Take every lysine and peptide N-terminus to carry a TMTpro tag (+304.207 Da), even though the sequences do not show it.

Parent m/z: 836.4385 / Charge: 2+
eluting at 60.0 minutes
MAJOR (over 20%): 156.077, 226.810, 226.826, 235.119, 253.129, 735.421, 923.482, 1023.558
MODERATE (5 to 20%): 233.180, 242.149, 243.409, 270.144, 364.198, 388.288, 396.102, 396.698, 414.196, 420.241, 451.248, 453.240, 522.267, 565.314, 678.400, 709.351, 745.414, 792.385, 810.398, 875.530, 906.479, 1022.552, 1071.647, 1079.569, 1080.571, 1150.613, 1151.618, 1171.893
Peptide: DGTMTLVGAPATPH
Reliability: almost certain
Chemical formula: C66[13C]7H119N17[15N]2O23S
Calculated mass: 1670.8622 Da
Precursor error: +0.1 ppm
Matched intensity: 44%
Precursor neutral mass: 1670.862 Da
Termini: one end was not made by the enzyme
Fragment annotation: y1 156.077 | y2-H2O 235.119 | y2 253.129 | int. PAT 270.144 | b1 420.241 | y5 522.267 | b4 709.351 | b5-H2O 792.385 | b5 810.398 | b6 923.482 | b7 1022.552 | b8 1079.569 | b9 1150.613 | b9 isotope 1151.618

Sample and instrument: Digestion: trypsin. Recorded on Orbitrap Fusion Lumos.